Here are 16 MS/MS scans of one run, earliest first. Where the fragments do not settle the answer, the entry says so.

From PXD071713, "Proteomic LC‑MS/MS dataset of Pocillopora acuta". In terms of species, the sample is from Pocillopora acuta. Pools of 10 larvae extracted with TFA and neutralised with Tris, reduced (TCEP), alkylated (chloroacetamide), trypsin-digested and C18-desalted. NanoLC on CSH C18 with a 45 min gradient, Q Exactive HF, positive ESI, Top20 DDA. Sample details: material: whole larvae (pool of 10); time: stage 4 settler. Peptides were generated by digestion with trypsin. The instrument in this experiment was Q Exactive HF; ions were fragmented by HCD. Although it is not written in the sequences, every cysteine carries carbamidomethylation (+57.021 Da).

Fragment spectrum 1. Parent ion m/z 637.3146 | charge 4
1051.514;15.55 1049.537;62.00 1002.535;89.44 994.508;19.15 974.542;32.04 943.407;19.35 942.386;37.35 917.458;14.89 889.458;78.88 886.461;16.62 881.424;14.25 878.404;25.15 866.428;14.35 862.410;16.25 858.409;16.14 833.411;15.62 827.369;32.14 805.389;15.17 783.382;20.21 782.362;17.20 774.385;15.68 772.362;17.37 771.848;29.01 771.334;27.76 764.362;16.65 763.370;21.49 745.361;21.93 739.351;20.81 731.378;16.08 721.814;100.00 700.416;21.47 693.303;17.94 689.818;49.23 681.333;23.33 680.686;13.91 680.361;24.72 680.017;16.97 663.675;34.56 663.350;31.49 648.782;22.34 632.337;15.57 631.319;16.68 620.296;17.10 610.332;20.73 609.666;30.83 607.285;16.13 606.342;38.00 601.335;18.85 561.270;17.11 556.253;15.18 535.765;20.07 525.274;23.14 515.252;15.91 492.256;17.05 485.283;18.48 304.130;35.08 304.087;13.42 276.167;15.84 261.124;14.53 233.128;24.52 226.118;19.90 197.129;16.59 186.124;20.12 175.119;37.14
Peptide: GTGVRPYTGLVGAEDKDGVDM(ox)AYR with an M+3 precursor (confidence 0.90)
Theoretical neutral mass: 2542.2122 Da
Intensity explained: 44%
Interpreted peaks:
175.119	y1
556.253	y4
827.369	y7
942.386	y8
693.303	y12²⁺
721.814	y13²⁺
771.334	y14²⁺
731.378	b7
889.458	b9
1002.535	b10
994.508	b20²⁺
492.256	y4-CH4SO
607.285	y5-CH4SO
763.370	y7-CH4SO
878.404	y8-CH4SO
648.782	y11-H2O²⁺
689.818	y13-CH4SO²⁺
739.351	y14-CH4SO²⁺
606.342	b13-H2O²⁺
974.542	a10

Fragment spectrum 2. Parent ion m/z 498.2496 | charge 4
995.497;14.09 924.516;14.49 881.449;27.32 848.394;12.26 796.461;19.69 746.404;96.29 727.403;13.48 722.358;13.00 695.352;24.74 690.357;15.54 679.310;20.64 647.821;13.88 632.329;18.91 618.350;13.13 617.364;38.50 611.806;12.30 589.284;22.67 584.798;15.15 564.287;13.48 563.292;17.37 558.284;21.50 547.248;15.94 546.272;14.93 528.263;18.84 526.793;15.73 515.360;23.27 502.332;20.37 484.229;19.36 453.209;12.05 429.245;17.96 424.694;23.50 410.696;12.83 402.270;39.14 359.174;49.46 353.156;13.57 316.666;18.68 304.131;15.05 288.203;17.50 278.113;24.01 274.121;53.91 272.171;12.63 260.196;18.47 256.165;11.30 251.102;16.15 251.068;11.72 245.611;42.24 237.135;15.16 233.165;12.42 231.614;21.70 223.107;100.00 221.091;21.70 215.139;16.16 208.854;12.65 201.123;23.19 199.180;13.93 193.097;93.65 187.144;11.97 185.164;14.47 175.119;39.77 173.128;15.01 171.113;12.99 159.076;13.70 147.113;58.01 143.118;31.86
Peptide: HGTGHGIGMFLSVHEGPQK with an M+1 precursor (confidence 0.99)
Theoretical neutral mass: 1987.9687 Da
Intensity explained: 27%
Interpreted peaks:
147.113	y1
429.245	y4
558.284	y5
695.352	y6
881.449	y8
546.272	y15³⁺
353.156	b4
245.611	b5²⁺
274.121	b6²⁺
359.174	b8²⁺
848.394	b9
424.694	b9²⁺
647.821	b13²⁺
589.284	b12-H2O²⁺
453.209	internal SVHE

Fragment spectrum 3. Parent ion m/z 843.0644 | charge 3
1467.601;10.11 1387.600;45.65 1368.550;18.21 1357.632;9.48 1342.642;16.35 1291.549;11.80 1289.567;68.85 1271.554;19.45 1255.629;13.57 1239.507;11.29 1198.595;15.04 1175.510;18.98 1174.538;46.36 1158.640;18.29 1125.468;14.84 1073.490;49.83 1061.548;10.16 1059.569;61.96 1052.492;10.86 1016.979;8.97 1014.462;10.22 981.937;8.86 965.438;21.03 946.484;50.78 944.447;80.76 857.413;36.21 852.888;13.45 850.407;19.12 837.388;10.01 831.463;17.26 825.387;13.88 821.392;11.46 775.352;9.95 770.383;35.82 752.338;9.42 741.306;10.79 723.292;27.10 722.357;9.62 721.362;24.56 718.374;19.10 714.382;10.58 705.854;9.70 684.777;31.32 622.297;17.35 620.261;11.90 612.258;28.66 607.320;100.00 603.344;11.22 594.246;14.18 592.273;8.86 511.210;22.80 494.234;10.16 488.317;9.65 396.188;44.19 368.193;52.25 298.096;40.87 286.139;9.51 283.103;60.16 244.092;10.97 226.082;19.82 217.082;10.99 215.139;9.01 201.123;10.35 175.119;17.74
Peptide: LGDHAGAVEDCNEVLDLDDKNVK with an M+1 precursor (confidence 0.99)
Theoretical neutral mass: 2525.1704 Da
Intensity explained: 33%
Interpreted peaks:
488.317	y4
603.344	y5
718.374	y6
831.463	y7
946.484	y8
1059.569	y9
1158.640	y10
1016.979	y18²⁺
1052.492	y19²⁺
286.139	b3
494.234	b5
622.297	b7
721.362	b8
850.407	b9
965.438	b10
1125.468	b11
1239.507	b12
620.261	b12²⁺
1368.550	b13
684.777	b13²⁺
1467.601	b14
944.447	y16-NH3²⁺

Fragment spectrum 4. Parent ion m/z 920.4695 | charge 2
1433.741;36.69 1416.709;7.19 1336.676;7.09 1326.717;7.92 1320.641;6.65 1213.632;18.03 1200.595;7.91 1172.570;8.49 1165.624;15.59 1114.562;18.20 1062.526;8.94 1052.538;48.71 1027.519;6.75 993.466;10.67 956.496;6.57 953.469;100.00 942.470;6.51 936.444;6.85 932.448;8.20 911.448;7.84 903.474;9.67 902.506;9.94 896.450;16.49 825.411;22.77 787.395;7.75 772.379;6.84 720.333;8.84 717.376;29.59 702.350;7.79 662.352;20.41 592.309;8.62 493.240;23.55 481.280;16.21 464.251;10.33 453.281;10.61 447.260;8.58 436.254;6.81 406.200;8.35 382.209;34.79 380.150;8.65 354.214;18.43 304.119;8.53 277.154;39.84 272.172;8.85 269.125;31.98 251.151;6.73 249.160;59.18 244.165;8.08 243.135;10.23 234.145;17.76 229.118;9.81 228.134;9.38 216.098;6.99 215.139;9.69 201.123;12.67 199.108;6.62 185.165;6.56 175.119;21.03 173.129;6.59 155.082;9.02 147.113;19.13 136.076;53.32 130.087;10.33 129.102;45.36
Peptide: YLEPGNLVGAYSQNVSK with an M+1 precursor (confidence 0.99)
Theoretical neutral mass: 1837.9210 Da
Intensity explained: 68%
Interpreted peaks:
147.113	y1
234.145	y2
447.260	y4
662.352	y6
825.411	y7
896.450	y8
953.469	y9
1052.538	y10
1165.624	y11
1336.676	y13
1433.741	y14
717.376	y14²⁺
277.154	b2
406.200	b3
787.395	b7
129.102	y1-H2O
130.087	y1-NH3
936.444	y9-NH3
1416.709	y14-NH3
249.160	a2
911.448	prec-NH3²⁺
155.082	internal PG
215.139	internal LE-CO
216.098	internal SQ
228.134	internal NL
243.135	internal LE
269.125	internal PGN
382.209	internal PGNL
481.280	internal PGNLV
136.076	immonium Y

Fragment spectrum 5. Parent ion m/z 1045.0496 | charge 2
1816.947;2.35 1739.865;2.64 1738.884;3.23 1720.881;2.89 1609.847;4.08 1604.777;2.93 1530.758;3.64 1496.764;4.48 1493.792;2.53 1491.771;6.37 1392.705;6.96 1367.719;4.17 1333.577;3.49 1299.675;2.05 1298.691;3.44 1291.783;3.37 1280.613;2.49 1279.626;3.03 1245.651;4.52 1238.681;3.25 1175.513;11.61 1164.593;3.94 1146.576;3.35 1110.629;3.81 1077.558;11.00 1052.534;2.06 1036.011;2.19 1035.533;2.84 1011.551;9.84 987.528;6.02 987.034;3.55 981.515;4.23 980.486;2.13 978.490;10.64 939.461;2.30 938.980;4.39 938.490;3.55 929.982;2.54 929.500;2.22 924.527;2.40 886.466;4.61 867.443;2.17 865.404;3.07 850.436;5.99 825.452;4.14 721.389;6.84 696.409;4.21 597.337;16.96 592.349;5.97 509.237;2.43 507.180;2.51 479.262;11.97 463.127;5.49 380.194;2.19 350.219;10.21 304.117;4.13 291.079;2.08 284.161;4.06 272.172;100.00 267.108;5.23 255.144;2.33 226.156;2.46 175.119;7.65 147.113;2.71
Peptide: IVHELEEQVSVEVPIDPR with an M+1 precursor (confidence 0.99)
Theoretical neutral mass: 2087.0899 Da
Intensity explained: 72%
Interpreted peaks:
175.119	y1
272.172	y2
597.337	y5
696.409	y6
825.452	y7
924.527	y8
1011.551	y9
1110.629	y10
1238.681	y11
1367.719	y12
1496.764	y13
1609.847	y14
1738.884	y15
938.490	y16²⁺
350.219	b3
479.262	b4
592.349	b5
721.389	b6
850.436	b7
978.490	b8
1077.558	b9
1164.593	b10
1392.705	b12
1491.771	b13
1816.947	b16
255.144	y2-NH3
1720.881	y15-H2O
1146.576	b10-H2O
1245.651	b11-H2O
267.108	internal HE
380.194	internal HEL
509.237	internal HELE

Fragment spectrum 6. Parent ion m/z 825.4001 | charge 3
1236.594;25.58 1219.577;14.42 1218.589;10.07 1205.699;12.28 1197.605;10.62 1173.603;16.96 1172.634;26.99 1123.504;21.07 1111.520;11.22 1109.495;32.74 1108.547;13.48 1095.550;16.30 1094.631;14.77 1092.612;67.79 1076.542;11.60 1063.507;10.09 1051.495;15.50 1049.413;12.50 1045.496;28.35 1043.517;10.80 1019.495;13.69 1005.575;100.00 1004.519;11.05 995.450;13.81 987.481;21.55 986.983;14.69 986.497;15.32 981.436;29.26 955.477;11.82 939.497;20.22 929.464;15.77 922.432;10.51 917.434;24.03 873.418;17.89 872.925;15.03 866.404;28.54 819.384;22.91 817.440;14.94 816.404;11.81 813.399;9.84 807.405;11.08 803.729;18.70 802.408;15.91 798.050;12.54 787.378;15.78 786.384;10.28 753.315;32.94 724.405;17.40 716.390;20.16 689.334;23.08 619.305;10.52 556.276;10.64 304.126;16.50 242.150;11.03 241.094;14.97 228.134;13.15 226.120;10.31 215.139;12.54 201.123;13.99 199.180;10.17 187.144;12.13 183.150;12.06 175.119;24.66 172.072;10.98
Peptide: NGSLEDHIEQLKQDLSQSEM(ox)R with an M+1 precursor (confidence 0.90)
Theoretical neutral mass: 2472.1551 Da
Intensity explained: 39%
Interpreted peaks:
175.119	y1
981.436	y8
1109.495	y9
619.305	y10²⁺
929.464	y15²⁺
986.983	y16²⁺
1051.495	y17²⁺
172.072	b2
753.315	b7
866.404	b8
995.450	b9
1123.504	b10
1236.594	b11
802.408	y7-CH4SO
917.434	y8-CH4SO
1045.496	y9-CH4SO
1019.495	y17-CH4SO²⁺
241.094	b3-H2O
1218.589	b11-H2O
1219.577	b11-NH3
803.729	prec-CH4SO³⁺
819.384	prec-NH3³⁺
987.481	y16²⁺ 13C

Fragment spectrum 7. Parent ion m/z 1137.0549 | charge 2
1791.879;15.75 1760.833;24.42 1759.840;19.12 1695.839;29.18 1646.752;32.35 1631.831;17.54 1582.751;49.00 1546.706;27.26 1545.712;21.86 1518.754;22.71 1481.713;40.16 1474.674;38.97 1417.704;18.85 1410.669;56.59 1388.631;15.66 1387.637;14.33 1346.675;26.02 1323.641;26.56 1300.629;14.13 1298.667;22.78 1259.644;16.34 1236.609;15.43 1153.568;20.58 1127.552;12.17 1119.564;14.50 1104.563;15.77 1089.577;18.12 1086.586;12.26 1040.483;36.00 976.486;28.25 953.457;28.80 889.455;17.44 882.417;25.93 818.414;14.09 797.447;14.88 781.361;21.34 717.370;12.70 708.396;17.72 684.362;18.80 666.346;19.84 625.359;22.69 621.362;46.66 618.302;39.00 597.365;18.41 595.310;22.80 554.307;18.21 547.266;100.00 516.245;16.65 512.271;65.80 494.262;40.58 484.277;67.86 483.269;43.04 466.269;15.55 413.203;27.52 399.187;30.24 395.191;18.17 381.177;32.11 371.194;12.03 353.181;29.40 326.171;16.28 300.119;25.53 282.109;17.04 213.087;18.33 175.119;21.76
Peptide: LSAFDGDVGDKITYTLSENAR with an M+1 precursor (confidence 0.50); other (confidence 0.50)
Interpreted peaks:
175.119	y1
953.457	y8
516.245	b5-H2O
1040.483	b20-H2O²⁺
1127.552	prec-H2O²⁺

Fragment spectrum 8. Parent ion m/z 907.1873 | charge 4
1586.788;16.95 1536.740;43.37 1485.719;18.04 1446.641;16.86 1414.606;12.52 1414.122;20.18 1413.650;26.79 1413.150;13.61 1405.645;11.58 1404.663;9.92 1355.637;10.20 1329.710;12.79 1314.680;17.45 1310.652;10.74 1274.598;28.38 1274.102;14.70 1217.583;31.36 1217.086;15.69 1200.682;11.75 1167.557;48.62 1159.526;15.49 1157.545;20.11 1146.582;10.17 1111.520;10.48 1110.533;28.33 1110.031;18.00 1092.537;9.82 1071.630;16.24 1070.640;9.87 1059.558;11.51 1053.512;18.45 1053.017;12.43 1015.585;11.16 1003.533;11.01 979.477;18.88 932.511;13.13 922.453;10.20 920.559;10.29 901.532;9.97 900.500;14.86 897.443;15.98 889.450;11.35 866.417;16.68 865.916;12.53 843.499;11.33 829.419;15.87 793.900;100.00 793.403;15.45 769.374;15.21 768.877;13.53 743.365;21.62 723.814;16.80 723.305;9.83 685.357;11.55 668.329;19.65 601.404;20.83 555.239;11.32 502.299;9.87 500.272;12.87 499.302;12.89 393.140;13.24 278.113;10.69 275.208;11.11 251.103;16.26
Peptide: ANSGLELIDYNVDNFNLGHPEAFCSEDGAVVKK with an M+3 precursor (confidence 0.95)
Theoretical neutral mass: 3621.7046 Da
Intensity explained: 50%
Interpreted peaks:
275.208	y2
601.404	y6
932.511	y9
1092.537	y10
1310.652	y12
1536.740	y14
768.877	y14²⁺
865.916	y16²⁺
922.453	y17²⁺
979.477	y18²⁺
1053.017	y19²⁺
1110.031	y20²⁺
1167.557	y21²⁺
1217.086	y22²⁺
1274.102	y23²⁺
1355.637	y24²⁺
1413.150	y25²⁺
685.357	b7
1404.663	b13
1159.526	b32³⁺
555.239	b6-NH3
668.329	b7-NH3
393.140	internal DYN
769.374	y14²⁺ 13C
866.417	y16²⁺ 13C
1053.512	y19²⁺ 13C
1110.533	y20²⁺ 13C
1217.583	y22²⁺ 13C
1274.598	y23²⁺ 13C
1413.650	y25²⁺ 13C

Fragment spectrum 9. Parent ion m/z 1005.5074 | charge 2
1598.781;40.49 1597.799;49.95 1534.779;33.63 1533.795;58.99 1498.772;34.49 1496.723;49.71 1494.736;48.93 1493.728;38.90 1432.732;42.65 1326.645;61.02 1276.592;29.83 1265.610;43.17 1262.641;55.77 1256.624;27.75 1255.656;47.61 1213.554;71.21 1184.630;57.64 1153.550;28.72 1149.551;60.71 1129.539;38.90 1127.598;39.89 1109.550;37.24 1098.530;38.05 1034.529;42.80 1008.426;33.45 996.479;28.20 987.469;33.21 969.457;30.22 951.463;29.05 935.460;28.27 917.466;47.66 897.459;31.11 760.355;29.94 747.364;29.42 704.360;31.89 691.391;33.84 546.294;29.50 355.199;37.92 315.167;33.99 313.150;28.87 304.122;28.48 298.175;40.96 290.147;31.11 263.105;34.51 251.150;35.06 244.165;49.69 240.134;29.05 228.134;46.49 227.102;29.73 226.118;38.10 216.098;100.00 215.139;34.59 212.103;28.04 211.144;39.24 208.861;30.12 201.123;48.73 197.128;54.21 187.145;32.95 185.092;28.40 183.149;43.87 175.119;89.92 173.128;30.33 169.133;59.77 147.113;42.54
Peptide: TNPVTGLIDYEM(ox)LAQTAR with an M+1 precursor (confidence 0.99)
Theoretical neutral mass: 2007.9935 Da
Intensity explained: 34%
Interpreted peaks:
175.119	y1
546.294	y5
935.460	y8
1098.530	y9
1213.554	y10
1326.645	y11
1496.723	y13
1597.799	y14
897.459	y16²⁺
216.098	b2
313.150	b3
1034.529	y9-CH4SO
1149.551	y10-CH4SO
1262.641	y11-CH4SO
1533.795	y14-CH4SO
996.479	prec-NH3²⁺
298.175	internal PVT
355.199	internal PVTG

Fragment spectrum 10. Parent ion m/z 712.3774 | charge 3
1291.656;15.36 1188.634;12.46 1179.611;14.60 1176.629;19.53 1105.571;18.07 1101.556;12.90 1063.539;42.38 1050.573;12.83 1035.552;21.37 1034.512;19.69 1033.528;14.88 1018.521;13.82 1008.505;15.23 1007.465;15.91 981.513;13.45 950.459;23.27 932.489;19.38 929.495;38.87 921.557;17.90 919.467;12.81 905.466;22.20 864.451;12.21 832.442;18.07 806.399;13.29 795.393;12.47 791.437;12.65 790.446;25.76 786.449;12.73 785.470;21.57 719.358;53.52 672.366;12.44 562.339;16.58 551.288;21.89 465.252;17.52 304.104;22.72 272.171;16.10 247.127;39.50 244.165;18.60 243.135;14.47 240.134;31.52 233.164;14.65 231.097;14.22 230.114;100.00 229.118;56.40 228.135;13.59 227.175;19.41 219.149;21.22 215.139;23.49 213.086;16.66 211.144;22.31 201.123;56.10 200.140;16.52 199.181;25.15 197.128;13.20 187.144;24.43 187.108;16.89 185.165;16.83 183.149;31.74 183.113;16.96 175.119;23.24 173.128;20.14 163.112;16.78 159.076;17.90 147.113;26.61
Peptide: KVALEMLFTGN(deam)PISADDALK with an M+1 precursor (confidence 0.80); KVALEMLFTGNPISADDALK with an M+2 precursor (confidence 0.05); other (confidence 0.15)
Interpreted peaks (best match):
147.113	y1
719.358	y7
832.442	y8
929.495	y9
465.252	y9²⁺
1101.556	y11
211.144	b2-NH3

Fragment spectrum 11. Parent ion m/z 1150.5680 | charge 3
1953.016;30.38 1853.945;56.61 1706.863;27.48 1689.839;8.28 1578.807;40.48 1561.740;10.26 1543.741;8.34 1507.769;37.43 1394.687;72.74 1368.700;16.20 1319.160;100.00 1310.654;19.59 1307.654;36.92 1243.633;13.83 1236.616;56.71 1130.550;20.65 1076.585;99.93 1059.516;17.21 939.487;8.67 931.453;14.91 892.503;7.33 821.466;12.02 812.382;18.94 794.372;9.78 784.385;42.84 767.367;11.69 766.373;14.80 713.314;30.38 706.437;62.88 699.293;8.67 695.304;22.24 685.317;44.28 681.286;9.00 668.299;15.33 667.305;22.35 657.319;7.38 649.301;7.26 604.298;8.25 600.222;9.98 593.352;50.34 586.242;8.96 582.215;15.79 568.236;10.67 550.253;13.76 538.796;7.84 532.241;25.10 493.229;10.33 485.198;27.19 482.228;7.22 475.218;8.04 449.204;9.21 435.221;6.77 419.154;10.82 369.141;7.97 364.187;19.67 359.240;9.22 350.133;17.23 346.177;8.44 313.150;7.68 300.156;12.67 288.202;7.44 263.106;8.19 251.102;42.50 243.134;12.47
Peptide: SYIEGYVPSQGDTVVFQALSACPSADLPHALR with an M+1 precursor (confidence 0.99)
Theoretical neutral mass: 3447.6769 Da
Intensity explained: 80%
Interpreted peaks:
288.202	y2
359.240	y3
593.352	y5
706.437	y6
821.466	y7
892.503	y8
1076.585	y10
538.796	y10²⁺
1236.616	y11
1307.654	y12
1394.687	y13
1507.769	y14
1578.807	y15
1706.863	y16
1853.945	y17
1953.016	y18
1319.160	y25²⁺
1368.700	y26²⁺
251.102	b2
364.187	b3
493.229	b4
550.253	b5
713.314	b6
812.382	b7
1689.839	y16-NH3
1310.654	y25-NH3²⁺
346.177	b3-H2O
475.218	b4-H2O
532.241	b5-H2O
695.304	b6-H2O
794.372	b7-H2O
685.317	a6
784.385	a7
243.134	internal IE
300.156	internal IEG
313.150	internal PSQ
350.133	internal EGY
449.204	internal EGYV
485.198	internal PSQGD

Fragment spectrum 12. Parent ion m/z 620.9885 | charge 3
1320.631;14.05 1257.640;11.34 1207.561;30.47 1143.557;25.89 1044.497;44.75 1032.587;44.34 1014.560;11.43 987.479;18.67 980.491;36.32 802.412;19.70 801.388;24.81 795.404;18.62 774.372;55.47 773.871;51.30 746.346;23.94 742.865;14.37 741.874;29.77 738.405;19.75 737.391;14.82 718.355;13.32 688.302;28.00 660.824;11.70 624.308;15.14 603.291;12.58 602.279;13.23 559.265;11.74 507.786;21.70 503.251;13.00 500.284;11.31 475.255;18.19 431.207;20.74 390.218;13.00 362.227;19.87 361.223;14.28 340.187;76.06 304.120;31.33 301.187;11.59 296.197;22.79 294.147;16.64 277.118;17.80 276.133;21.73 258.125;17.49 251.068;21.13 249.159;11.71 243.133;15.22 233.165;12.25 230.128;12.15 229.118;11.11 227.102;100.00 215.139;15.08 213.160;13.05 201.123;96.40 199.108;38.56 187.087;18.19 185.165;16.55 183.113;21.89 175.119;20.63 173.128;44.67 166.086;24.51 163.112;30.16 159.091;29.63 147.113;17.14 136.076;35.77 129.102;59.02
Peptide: ISIPELYGWIEQHM(ox)K with an M+1 precursor (confidence 0.99)
Theoretical neutral mass: 1858.9288 Da
Intensity explained: 56%
Interpreted peaks:
147.113	y1
294.147	y2
431.207	y3
559.265	y4
688.302	y5
801.388	y6
987.479	y7
1044.497	y8
1207.561	y9
1320.631	y10
660.824	y10²⁺
773.871	y12²⁺
201.123	b2
129.102	y1-H2O
277.118	y2-NH3
624.308	y5-CH4SO
737.391	y6-CH4SO
980.491	y8-CH4SO
1143.557	y9-CH4SO
741.874	y12-CH4SO²⁺
183.113	b2-H2O
296.197	b3-H2O
173.128	a2
340.187	internal IPE
503.251	internal PELY
746.346	internal PELYGW
136.076	immonium Y
159.091	immonium W
774.372	y12²⁺ 13C

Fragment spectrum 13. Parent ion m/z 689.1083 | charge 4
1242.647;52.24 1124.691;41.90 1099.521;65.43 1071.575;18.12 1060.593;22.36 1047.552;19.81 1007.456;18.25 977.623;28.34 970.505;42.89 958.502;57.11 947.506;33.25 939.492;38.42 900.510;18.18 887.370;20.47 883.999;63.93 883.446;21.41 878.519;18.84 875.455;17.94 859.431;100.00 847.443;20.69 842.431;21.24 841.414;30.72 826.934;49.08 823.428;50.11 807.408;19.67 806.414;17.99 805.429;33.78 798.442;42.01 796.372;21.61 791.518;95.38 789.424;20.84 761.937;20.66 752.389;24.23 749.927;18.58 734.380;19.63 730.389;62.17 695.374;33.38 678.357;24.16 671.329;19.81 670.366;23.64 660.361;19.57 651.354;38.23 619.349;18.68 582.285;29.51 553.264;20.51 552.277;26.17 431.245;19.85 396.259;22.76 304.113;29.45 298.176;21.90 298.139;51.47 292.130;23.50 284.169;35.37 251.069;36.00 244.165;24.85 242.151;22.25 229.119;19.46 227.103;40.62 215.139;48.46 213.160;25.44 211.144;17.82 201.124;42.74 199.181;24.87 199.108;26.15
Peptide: LVDSHVTAFEPEAIGNLVEGLEFHK with an M+2 precursor (confidence 0.99)
Theoretical neutral mass: 2750.3915 Da
Intensity explained: 43%
Interpreted peaks:
284.169	y2
431.245	y3
730.389	y6
859.431	y7
958.502	y8
1071.575	y9
1242.647	y11
678.357	y12²⁺
826.934	y15²⁺
213.160	b2
552.277	b5
651.354	b6
752.389	b7
823.428	b8
970.505	b9
1099.521	b10
841.414	y7-H2O
734.380	b7-H2O
805.429	b8-H2O
242.151	internal AIG
298.139	internal PEA
582.285	internal PEAIGN

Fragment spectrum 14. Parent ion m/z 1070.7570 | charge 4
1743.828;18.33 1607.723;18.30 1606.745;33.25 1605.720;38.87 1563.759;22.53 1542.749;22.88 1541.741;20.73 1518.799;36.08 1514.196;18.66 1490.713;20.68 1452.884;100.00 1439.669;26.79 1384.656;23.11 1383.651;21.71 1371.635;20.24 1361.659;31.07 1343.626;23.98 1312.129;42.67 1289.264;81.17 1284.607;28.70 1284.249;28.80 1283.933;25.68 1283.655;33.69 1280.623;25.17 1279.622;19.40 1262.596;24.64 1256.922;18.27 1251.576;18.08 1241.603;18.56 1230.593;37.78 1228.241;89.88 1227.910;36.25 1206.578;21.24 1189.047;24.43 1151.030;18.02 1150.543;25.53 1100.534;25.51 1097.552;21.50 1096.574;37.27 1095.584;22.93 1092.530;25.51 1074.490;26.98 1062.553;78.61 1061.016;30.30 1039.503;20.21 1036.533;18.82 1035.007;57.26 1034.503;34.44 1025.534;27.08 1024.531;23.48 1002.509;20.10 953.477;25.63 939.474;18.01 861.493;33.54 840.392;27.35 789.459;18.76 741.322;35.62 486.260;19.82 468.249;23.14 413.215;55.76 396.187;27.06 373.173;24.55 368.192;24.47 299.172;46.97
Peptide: LGQNPSPSELEDLIRDVDADNSGHIDFNEFLVMM(ox)SQTK with an M+2 precursor (confidence 0.45); LGQNPSPSELEDLIRDVDADNSGHIDFNEFLVM(ox)MSQTK with an M+2 precursor (confidence 0.35); LGQNPSPSELEDLIRDVDADN(deam)SGHIDFNEFLVMM(ox)SQTK with an M+1 precursor (confidence 0.05)
Interpreted peaks (best match):
741.322	y6
840.392	y7
953.477	y8
1100.534	y9
1343.626	y11
1490.713	y12
1605.720	y13
1150.543	y20²⁺
1563.759	y27²⁺
1227.910	y32³⁺
1256.922	y33³⁺
1289.264	y34³⁺
299.172	b3
413.215	b4
1280.623	b24²⁺
1541.741	y13-CH4SO
396.187	b4-NH3
1074.490	b20-NH3²⁺
1228.241	y32³⁺ 13C
1542.749	y13-CH4SO 13C

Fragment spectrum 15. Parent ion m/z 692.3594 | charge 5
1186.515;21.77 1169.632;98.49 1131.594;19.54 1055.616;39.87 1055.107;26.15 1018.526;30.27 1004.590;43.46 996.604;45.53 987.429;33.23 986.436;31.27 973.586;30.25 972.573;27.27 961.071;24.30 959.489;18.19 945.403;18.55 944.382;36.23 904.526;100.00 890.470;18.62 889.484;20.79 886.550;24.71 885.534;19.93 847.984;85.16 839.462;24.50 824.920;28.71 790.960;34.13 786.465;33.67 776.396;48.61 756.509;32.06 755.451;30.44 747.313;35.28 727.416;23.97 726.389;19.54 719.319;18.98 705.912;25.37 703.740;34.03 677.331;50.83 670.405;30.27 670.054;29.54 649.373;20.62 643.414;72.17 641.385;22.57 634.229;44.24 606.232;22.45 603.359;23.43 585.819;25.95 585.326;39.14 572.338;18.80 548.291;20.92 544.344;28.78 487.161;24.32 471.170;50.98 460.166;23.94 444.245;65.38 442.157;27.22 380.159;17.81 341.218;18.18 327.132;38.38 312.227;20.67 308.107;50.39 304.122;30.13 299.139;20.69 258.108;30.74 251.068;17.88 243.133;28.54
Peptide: FCYYIGGTEDAATSILNAVLKPLSYHKPAEK with an M+1 precursor (confidence 0.99)
Theoretical neutral mass: 3455.7435 Da
Intensity explained: 56%
Interpreted peaks:
444.245	y4
572.338	y5
959.489	y8
1169.632	y10
585.326	y10²⁺
649.373	y11²⁺
705.912	y12²⁺
755.451	y13²⁺
790.960	y14²⁺
847.984	y15²⁺
904.526	y16²⁺
603.359	y16³⁺
961.071	y17²⁺
1004.590	y18²⁺
670.054	y18³⁺
1055.107	y19²⁺
703.740	y19³⁺
727.416	y20³⁺
308.107	b2
471.170	b3
634.229	b4
747.313	b5
839.462	y15-NH3²⁺
944.382	b8-H2O
719.319	a5
258.108	internal DAA
299.139	internal YY-CO
327.132	internal YY
341.218	internal ILN
487.161	internal CYY
726.389	internal PLSYHK
1055.616	y19²⁺ 13C

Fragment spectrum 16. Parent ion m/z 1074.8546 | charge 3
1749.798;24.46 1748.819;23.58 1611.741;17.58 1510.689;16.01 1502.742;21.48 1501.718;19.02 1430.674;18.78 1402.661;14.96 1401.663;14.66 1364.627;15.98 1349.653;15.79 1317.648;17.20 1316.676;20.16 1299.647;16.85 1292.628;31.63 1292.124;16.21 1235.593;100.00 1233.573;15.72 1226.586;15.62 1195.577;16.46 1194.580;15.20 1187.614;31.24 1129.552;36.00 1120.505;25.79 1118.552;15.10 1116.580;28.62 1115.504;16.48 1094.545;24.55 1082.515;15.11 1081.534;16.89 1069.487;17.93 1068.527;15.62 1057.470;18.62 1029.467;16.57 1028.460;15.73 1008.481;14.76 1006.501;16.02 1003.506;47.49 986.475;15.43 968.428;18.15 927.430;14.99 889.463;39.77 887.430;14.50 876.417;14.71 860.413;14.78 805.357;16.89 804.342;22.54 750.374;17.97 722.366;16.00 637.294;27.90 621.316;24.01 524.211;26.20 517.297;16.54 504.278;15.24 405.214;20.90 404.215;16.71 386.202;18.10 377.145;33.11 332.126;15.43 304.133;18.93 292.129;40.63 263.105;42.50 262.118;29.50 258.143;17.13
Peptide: NFDFLIPDAPELVHTFLEQEQDASCKR with an M+3 precursor (confidence 0.90)
Theoretical neutral mass: 3218.5343 Da
Intensity explained: 29%
Interpreted peaks:
621.316	y5
1510.689	y12
1611.741	y13
1748.819	y14
1129.552	y19²⁺
1235.593	y21²⁺
1292.124	y22²⁺
262.118	b2
377.145	b3
524.211	b4
637.294	b5
750.374	b6
1226.586	y21-H2O²⁺
1292.628	y22²⁺ 13C
Likely co-fragmented peptide: GYALVEYETFKEAEAAMEALNGSDLLEQK/3 at m/z 1073.85, with b3 292.129, y3 404.215, b4 405.214, b5 504.278, y4 517.297, y8 889.463, y9 1003.506, y10 1116.580, b12 1430.674, b13 1501.718